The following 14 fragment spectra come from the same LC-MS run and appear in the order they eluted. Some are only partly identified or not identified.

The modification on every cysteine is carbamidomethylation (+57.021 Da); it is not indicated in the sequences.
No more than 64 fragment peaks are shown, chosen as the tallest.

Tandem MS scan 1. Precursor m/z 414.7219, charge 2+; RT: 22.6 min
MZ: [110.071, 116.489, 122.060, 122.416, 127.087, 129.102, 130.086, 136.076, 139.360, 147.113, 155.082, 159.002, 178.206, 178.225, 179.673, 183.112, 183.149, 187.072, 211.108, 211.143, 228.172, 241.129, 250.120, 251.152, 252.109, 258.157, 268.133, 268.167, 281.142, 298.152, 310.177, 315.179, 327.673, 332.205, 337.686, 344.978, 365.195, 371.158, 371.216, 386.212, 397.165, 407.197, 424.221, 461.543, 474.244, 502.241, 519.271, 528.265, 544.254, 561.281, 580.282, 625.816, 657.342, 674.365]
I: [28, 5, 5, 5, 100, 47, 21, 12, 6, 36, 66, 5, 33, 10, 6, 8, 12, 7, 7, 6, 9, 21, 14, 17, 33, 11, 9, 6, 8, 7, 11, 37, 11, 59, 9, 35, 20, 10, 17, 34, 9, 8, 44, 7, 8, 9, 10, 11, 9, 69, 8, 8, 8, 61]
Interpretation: GPLHNYK, probability 0.99
Marked peaks: 147.113 -> y1, 310.177 -> y2, 424.221 -> y3, 561.281 -> y4, 281.142 -> y4++, 674.365 -> y5, 337.686 -> y5++, 386.212 -> y6++, 155.082 -> b2, 268.167 -> b3, 519.271 -> b5, 129.102 -> y1-H2O, 130.086 -> y1-NH3, 407.197 -> y3-NH3, 544.254 -> y4-NH3, 657.342 -> y5-NH3, 502.241 -> b5-NH3, 127.087 -> a2, 183.149 -> PL-CO internal, 211.143 -> PL internal, 251.152 -> LH internal, 252.109 -> HN internal, 365.195 -> LHN internal, 110.071 -> H immonium, 136.076 -> Y immonium

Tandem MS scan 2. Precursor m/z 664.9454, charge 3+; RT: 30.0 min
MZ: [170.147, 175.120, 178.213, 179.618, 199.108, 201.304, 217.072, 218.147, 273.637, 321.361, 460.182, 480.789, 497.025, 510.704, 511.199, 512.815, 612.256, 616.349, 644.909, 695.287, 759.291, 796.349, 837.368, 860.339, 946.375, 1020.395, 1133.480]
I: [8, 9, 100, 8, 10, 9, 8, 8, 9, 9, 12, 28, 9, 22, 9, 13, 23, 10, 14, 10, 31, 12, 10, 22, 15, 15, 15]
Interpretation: TPENHPNDDLTM[Oxidation]NYCR, probability 0.90
Marked peaks: 175.120 -> y1, 612.256 -> y4, 759.291 -> y5, 860.339 -> y6, 199.108 -> b2, 1020.395 -> b9, 510.704 -> b9++, 1133.480 -> b10

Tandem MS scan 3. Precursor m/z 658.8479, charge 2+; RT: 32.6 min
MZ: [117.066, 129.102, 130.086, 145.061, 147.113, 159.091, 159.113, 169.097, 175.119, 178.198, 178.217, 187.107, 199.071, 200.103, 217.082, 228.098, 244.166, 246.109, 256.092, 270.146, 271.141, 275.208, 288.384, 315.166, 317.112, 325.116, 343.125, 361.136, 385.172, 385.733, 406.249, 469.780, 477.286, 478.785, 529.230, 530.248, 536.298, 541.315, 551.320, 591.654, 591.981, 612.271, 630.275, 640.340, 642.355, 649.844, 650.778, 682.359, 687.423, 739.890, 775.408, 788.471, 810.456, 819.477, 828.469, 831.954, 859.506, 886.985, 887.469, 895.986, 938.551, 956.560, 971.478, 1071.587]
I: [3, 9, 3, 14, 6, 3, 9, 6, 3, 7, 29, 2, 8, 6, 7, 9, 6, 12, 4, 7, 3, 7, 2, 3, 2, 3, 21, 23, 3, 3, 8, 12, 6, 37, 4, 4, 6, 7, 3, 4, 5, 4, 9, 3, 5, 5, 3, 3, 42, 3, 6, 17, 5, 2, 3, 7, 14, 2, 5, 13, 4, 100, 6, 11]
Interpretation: SGTDPATPLAMKK, probability 0.99
Marked peaks: 147.113 -> y1, 275.208 -> y2, 406.249 -> y3, 477.286 -> y4, 687.423 -> y6, 788.471 -> y7, 859.506 -> y8, 956.560 -> y9, 478.785 -> y9++, 1071.587 -> y10, 536.298 -> y10++, 145.061 -> b2, 246.109 -> b3, 361.136 -> b4, 529.230 -> b6, 630.275 -> b7, 129.102 -> y1-H2O, 130.086 -> y1-NH3, 385.733 -> y7-H2O++, 938.551 -> y9-H2O, 469.780 -> y9-H2O++, 228.098 -> b3-H2O, 343.125 -> b4-H2O, 117.066 -> a2, 649.844 -> prec-H2O++, 169.097 -> PA internal, 199.071 -> TD-H2O internal, 217.082 -> TD internal, 270.146 -> PAT internal, 385.172 -> TDPA internal, 541.315 -> PLAMK internal, 551.320 -> PATPLA internal

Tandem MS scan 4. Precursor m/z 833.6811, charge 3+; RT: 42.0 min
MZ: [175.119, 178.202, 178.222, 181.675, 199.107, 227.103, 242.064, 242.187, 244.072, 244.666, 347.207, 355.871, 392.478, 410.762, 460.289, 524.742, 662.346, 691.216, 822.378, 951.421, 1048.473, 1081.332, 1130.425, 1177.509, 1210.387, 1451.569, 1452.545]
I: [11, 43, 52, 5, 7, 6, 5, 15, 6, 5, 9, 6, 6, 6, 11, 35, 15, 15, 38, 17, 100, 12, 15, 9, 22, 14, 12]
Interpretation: KIPGTCCDTCEEPECSDITAR, probability 0.90
Marked peaks: 175.119 -> y1, 347.207 -> y3, 460.289 -> y4, 662.346 -> y6, 822.378 -> y7, 951.421 -> y8, 1048.473 -> y9, 524.742 -> y9++, 1177.509 -> y10, 242.187 -> b2, 1451.569 -> b12, 199.107 -> EP-CO internal, 227.103 -> EP internal, 691.216 -> PGTCCD internal

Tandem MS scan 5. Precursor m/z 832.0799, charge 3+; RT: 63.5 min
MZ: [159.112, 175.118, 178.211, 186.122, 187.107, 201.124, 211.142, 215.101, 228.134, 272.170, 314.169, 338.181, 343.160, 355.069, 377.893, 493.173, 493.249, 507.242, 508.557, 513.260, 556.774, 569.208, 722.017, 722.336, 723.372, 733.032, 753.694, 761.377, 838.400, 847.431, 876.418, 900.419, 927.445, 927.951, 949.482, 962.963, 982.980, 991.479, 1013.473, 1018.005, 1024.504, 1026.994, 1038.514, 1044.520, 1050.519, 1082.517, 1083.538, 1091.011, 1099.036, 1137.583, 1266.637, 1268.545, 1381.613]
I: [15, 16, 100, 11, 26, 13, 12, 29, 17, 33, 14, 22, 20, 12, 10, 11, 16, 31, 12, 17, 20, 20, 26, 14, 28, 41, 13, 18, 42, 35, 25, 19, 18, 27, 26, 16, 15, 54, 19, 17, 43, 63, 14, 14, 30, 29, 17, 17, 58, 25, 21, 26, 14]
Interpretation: VDVQAGACEGKLELSVDGAKEYR, probability 0.99
Marked peaks: 175.118 -> y1, 338.181 -> y2, 723.372 -> y6, 838.400 -> y7, 1024.504 -> y9, 1137.583 -> y10, 1266.637 -> y11, 847.431 -> y15++, 927.445 -> y16++, 962.963 -> y17++, 991.479 -> y18++, 1026.994 -> y19++, 1091.011 -> y20++, 215.101 -> b2, 314.169 -> b3, 513.260 -> b5, 982.980 -> y18-NH3++, 1018.005 -> y19-H2O++, 1082.517 -> y20-NH3++, 187.107 -> a2, 186.122 -> GK internal, 201.124 -> LS internal, 228.134 -> VQ internal, 343.160 -> DVQ internal, 927.951 -> y16++ iso1

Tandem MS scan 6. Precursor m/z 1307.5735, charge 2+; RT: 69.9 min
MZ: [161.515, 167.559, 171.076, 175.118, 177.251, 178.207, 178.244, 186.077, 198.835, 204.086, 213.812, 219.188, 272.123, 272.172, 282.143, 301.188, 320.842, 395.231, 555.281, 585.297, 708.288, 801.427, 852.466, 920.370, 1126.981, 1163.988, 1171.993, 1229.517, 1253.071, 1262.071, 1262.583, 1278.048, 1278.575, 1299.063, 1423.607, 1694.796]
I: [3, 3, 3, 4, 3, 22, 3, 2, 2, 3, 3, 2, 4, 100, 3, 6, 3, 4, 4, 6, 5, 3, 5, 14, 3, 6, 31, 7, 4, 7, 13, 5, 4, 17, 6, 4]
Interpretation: NYCRNPDAEIRPWCYTMDPR, probability 0.60
Marked peaks: 175.118 -> y1, 272.172 -> y2, 708.288 -> b5, 920.370 -> b7, 1171.993 -> b18++, 1299.063 -> prec-NH3++

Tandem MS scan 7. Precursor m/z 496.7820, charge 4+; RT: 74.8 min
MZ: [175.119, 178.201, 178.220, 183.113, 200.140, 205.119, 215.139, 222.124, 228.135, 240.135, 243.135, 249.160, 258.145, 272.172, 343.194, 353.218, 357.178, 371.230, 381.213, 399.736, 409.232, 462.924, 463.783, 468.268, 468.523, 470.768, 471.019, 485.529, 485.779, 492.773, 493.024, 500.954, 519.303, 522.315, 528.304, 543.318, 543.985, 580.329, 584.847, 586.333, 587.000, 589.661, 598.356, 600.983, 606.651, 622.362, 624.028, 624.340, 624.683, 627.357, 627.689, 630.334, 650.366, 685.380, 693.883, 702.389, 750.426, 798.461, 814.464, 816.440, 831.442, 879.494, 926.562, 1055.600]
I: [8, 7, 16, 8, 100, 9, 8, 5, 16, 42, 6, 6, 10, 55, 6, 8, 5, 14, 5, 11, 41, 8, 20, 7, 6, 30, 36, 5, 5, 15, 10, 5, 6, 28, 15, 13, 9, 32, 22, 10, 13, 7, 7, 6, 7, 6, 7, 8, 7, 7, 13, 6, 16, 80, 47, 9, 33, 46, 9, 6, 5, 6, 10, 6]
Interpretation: NIEKISMLEKIYIHPR, probability 0.99
Marked peaks: 175.119 -> y1, 272.172 -> y2, 409.232 -> y3, 205.119 -> y3++, 522.315 -> y4, 798.461 -> y6, 399.736 -> y6++, 926.562 -> y7, 463.783 -> y7++, 1055.600 -> y8, 528.304 -> y8++, 584.847 -> y9++, 693.883 -> y11++, 462.924 -> y11+++, 750.426 -> y12++, 543.318 -> y13+++, 586.333 -> y14+++, 624.028 -> y15+++, 228.135 -> b2, 357.178 -> b3, 598.356 -> b5, 343.194 -> b6++, 650.366 -> b11++, 519.303 -> y8-H2O++, 200.140 -> a2, 215.139 -> IE-CO internal, 240.135 -> EK-H2O internal, 243.135 -> IE internal, 258.145 -> EK internal, 353.218 -> IEK-H2O internal, 371.230 -> IEK internal

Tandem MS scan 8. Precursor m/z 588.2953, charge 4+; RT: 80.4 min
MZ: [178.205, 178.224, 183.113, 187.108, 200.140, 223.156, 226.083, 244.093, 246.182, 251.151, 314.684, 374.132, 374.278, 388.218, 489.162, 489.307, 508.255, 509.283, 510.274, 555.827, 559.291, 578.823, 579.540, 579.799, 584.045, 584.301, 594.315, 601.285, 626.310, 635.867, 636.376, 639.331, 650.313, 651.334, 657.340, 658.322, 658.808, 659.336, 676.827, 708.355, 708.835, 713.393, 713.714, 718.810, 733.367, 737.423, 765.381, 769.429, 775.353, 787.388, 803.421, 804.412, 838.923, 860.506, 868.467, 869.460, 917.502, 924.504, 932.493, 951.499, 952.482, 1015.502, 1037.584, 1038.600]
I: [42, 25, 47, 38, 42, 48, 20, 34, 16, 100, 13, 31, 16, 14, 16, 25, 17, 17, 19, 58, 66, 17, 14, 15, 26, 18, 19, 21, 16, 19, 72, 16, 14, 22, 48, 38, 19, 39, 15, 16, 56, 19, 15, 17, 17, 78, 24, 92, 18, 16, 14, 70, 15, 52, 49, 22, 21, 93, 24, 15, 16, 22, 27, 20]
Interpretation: QVGNKFFLTNGEM[Oxidation]MTFDKVK, probability 0.95
Marked peaks: 246.182 -> y2, 374.278 -> y3, 489.307 -> y4, 636.376 -> y5, 737.423 -> y6, 868.467 -> y7, 1015.502 -> y8, 508.255 -> y8++, 601.285 -> y10++, 708.835 -> y12++, 765.381 -> y13++, 651.334 -> y16+++, 708.355 -> y18+++, 951.499 -> y8-CH4SO, 509.283 -> b5-H2O, 510.274 -> b5-NH3, 657.340 -> b6-NH3, 803.421 -> b7-H2O, 804.412 -> b7-NH3, 917.502 -> b8-NH3, 659.336 -> b12-H2O++, 200.140 -> a2, 584.045 -> prec-NH3++++, 584.301 -> prec-NH3++++ iso1

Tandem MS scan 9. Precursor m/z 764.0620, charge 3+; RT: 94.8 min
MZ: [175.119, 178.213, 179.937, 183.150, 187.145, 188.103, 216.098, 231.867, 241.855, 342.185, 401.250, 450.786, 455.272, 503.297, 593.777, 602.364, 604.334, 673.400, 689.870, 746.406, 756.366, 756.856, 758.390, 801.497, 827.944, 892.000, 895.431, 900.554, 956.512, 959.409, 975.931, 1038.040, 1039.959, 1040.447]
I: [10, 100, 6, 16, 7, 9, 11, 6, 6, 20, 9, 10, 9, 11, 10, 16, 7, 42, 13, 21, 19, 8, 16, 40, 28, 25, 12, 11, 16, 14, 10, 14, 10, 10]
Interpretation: NTYEKYLGEEYVKAVTNLR, probability 0.99
Marked peaks: 175.119 -> y1, 503.297 -> y4, 602.364 -> y5, 673.400 -> y6, 801.497 -> y7, 401.250 -> y7++, 900.554 -> y8, 450.786 -> y8++, 689.870 -> y12++, 746.406 -> y13++, 827.944 -> y14++, 892.000 -> y15++, 956.512 -> y16++, 1038.040 -> y17++, 216.098 -> b2, 895.431 -> b7-NH3, 188.103 -> a2, 758.390 -> prec-NH3+++

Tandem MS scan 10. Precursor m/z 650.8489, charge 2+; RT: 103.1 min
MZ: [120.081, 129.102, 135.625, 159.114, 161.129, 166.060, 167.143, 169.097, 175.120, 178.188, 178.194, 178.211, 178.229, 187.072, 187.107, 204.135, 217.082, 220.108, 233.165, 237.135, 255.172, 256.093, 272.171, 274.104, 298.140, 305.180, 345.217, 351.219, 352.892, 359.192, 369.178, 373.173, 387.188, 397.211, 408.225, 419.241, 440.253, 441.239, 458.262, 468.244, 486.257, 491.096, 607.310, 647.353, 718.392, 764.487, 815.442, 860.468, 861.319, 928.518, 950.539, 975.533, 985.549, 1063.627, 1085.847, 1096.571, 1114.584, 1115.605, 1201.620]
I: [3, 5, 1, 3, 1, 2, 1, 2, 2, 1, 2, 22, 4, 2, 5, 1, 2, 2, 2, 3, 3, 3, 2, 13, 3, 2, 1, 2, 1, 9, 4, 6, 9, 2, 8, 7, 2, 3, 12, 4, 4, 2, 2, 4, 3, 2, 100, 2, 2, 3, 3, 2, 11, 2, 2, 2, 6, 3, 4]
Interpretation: VSEGLPALDFPR, probability 0.99
Marked peaks: 175.120 -> y1, 272.171 -> y2, 419.241 -> y3, 647.353 -> y5, 718.392 -> y6, 815.442 -> y7, 408.225 -> y7++, 928.518 -> y8, 985.549 -> y9, 1114.584 -> y10, 1201.620 -> y11, 187.107 -> b2, 373.173 -> b4, 486.257 -> b5, 1096.571 -> y10-H2O, 169.097 -> b2-H2O, 298.140 -> b3-H2O, 468.244 -> b5-H2O, 159.114 -> a2, 458.262 -> a5, 187.072 -> EG internal, 217.082 -> SE internal, 256.093 -> SEG-H2O internal, 274.104 -> SEG internal, 387.188 -> SEGL internal, 397.211 -> EGLP internal, 120.081 -> F immonium

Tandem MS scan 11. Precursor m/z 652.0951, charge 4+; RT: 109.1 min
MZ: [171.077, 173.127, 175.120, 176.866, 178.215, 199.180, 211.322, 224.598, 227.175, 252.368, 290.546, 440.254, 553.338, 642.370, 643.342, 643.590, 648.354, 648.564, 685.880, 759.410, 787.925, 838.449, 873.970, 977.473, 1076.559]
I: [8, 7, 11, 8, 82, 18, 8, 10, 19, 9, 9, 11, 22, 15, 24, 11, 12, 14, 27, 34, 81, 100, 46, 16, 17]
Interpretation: ESKLICQATGFSPRQIEVSWLR, probability 0.90
Marked peaks: 175.120 -> y1, 642.370 -> y10++, 685.880 -> y11++, 759.410 -> y12++, 787.925 -> y13++, 838.449 -> y14++, 873.970 -> y15++, 440.254 -> b4-H2O, 553.338 -> b5-H2O, 199.180 -> LI-CO internal, 227.175 -> LI internal

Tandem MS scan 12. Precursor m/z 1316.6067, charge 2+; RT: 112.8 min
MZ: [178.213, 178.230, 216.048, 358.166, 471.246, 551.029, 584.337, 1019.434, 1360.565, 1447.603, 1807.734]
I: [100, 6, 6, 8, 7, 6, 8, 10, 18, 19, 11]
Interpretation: ILDELLQTCVSPEDCPVCEAAGR, probability 0.90
Marked peaks: 1019.434 -> y9, 1360.565 -> y12, 1447.603 -> y13, 1807.734 -> y16, 471.246 -> b4, 584.337 -> b5

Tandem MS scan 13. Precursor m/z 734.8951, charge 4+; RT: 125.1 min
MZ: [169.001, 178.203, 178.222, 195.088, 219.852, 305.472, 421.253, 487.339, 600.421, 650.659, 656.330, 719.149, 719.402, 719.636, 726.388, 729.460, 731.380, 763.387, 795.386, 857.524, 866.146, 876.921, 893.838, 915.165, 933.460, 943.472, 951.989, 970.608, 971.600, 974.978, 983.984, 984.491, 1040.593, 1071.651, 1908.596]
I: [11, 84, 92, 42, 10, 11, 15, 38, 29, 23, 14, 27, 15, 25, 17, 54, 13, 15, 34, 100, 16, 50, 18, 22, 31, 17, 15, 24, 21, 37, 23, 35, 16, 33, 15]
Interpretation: GHM[Oxidation]LENHVERLWAYLTIQELLAKR, probability 0.90
Marked peaks: 487.339 -> y4, 600.421 -> y5, 729.460 -> y6, 857.524 -> y7, 970.608 -> y8, 1071.651 -> y9, 195.088 -> b2, 795.386 -> b13++, 876.921 -> b14++, 933.460 -> b15++, 983.984 -> b16++, 656.330 -> b16+++, 974.978 -> b16-H2O++, 984.491 -> b16++ iso1

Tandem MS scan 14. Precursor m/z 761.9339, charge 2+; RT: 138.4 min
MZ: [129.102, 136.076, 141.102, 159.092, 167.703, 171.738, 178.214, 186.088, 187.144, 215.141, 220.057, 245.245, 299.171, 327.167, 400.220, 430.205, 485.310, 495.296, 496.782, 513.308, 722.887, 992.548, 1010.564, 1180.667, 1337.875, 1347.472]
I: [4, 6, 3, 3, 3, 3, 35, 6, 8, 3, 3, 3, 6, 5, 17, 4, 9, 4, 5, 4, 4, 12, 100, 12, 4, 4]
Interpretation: ITNALDLKEHLQK, probability 0.90
Marked peaks: 1010.564 -> y8, 215.141 -> b2, 400.220 -> b4, 513.308 -> b5, 129.102 -> y1-H2O, 992.548 -> y8-H2O, 496.782 -> y8-H2O++, 495.296 -> b5-H2O, 187.144 -> a2, 485.310 -> a5, 186.088 -> NA internal, 299.171 -> NAL internal

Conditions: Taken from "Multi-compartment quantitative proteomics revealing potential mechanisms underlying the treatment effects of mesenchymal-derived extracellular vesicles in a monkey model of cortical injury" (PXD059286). The sample is from Macaca mulatta. The protease used was trypsin. Fragmentation was carried out by HCD, with Orbitrap Fusion Lumos as the instrument.